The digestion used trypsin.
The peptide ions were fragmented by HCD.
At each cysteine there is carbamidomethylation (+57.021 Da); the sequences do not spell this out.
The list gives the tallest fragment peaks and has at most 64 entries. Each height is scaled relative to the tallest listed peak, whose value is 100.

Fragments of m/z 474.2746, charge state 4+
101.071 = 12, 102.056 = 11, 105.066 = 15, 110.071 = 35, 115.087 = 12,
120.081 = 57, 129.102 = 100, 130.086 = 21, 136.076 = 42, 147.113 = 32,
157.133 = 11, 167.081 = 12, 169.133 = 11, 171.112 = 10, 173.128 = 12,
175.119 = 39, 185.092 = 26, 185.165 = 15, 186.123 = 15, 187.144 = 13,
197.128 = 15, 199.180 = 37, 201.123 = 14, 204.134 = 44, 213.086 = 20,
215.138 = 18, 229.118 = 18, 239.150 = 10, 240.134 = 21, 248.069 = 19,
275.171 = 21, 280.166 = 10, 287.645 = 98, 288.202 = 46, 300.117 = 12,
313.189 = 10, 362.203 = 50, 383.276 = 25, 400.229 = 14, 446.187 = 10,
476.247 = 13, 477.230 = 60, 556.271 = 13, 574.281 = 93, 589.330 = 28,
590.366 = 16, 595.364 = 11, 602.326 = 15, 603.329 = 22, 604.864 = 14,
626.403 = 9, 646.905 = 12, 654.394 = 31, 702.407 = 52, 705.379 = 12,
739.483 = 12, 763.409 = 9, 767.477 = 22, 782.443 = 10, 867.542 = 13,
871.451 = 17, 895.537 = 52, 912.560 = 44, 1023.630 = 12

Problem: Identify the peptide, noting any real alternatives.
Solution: LIRPSSLQKPSIPN(+0.98)SAGK (near certain, 99%)

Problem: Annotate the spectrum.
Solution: immonium Q at 101.071, y1-H2O+ at 129.102, y1-NH3+ at 130.086, y1+ at 147.113, y2-H2O+ at 186.123, a2+ at 199.180, y2+ at 204.134, y3+ at 275.171, y6++ at 287.645, int PN(+0.98)S at 300.117, int KPS at 313.189, y4+ at 362.203, b3+ at 383.276, y5+ at 477.230, y6-H2O+ at 556.271, y6+ at 574.281, b6+ at 654.394, a7+ at 739.483, b7+ at 767.477, a8+ at 867.542, y9+ at 871.451, b8+ at 895.537, b9+ at 1023.630

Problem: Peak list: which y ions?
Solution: y1, y2, y3, y4, y5, y6 and y9.

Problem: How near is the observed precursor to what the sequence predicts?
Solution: Taking 474.2744 as the calculated m/z, the error equals +0.5 ppm.

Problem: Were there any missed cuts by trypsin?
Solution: Zero.